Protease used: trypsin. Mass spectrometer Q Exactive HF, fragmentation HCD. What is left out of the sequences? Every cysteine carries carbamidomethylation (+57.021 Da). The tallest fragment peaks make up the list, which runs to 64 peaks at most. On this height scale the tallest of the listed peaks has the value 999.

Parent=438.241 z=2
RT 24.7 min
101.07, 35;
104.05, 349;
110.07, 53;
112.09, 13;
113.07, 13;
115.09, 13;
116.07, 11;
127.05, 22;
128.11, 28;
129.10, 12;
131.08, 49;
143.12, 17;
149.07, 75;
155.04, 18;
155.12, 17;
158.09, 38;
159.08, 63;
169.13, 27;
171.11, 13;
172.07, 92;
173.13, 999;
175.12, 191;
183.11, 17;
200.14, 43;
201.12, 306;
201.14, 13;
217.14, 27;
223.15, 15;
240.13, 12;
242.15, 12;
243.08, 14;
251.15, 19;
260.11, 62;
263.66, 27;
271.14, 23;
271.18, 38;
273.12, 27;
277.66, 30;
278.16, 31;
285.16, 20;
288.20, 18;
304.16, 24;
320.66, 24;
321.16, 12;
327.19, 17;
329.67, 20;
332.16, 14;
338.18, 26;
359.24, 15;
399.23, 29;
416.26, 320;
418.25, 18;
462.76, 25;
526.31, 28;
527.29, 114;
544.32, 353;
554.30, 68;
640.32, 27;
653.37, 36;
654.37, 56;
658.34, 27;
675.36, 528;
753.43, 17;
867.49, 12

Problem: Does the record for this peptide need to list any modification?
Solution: Nope.

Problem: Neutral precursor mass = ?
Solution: It is 874.467 Da, since (m/z − 1.00728) × 2 gives that value.

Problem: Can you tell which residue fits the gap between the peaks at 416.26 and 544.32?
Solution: The difference is 128.06, which corresponds to glutamine (Q), residue mass 128.06.

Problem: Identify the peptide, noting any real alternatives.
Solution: SLMQGALR
Posterior probability: 0.99
Alternatives: none

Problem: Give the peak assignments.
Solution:
| m/z | ion |
|---|---|
| 175.12 | y1 |
| 288.20 | y2 |
| 359.24 | y3 |
| 416.26 | y4 |
| 544.32 | y5 |
| 675.36 | y6 |
| 338.18 | y6 2+ |
| 201.12 | b2 |
| 332.16 | b3 |
| 158.09 | y1-NH3 |
| 271.18 | y2-NH3 |
| 399.23 | y4-NH3 |
| 527.29 | y5-NH3 |
| 658.34 | y6-NH3 |
| 329.67 | y6-NH3 2+ |
| 183.11 | b2-H2O |
| 173.13 | a2 |
| 242.15 | int(GAL) |
| 260.11 | int(MQ) |
| 101.07 | imm(Q) |
| 104.05 | imm(M) |
| 112.09 | imm(R-NH3) |

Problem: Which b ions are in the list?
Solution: b2 and b3.